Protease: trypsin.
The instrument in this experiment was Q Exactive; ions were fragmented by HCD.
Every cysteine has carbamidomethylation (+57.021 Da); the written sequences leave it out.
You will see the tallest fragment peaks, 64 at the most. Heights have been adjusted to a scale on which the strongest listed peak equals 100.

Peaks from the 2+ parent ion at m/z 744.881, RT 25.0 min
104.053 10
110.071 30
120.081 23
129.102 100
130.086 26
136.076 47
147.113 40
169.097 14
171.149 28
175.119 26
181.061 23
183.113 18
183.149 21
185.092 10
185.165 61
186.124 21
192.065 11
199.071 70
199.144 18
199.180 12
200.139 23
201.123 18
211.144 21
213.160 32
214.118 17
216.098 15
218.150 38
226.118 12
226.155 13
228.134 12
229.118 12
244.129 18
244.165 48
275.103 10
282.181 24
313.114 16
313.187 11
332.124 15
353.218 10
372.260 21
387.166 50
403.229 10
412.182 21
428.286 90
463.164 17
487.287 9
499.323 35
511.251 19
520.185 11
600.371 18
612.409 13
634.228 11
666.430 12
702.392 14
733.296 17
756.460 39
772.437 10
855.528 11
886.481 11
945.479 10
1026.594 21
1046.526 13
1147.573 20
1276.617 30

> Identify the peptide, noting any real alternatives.
1) [Gln->pyro-Glu]-QYGMGNVGVLDKPK - almost certain

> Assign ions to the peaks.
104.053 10 imm M
110.071 30 ?
120.081 23 ?
129.102 100 y1-H2O
130.086 26 y1-NH3
136.076 47 imm Y
147.113 40 y1
169.097 14 ?
171.149 28 ?
175.119 26 ?
181.061 23 ?
183.113 18 ?
183.149 21 ?
185.092 10 ?
185.165 61 ?
186.124 21 ?
192.065 11 ?
199.071 70 ?
199.144 18 ?
199.180 12 ?
200.139 23 ?
201.123 18 ?
211.144 21 ?
213.160 32 ?
214.118 17 ?
216.098 15 ?
218.150 38 ?
226.118 12 ?
226.155 13 y2-H2O
228.134 12 ?
229.118 12 ?
244.129 18 ?
244.165 48 y2
275.103 10 b2
282.181 24 ?
313.114 16 ?
313.187 11 ?
332.124 15 b3
353.218 10 ?
372.260 21 y3
387.166 50 ?
403.229 10 ?
412.182 21 ?
428.286 90 ?
463.164 17 b4
487.287 9 y4
499.323 35 ?
511.251 19 ?
520.185 11 b5
600.371 18 y5
612.409 13 ?
634.228 11 b6
666.430 12 ?
702.392 14 ?
733.296 17 b7
756.460 39 y7
772.437 10 ?
855.528 11 y8
886.481 11 ?
945.479 10 ?
1026.594 21 y10
1046.526 13 ?
1147.573 20 ?
1276.617 30 ?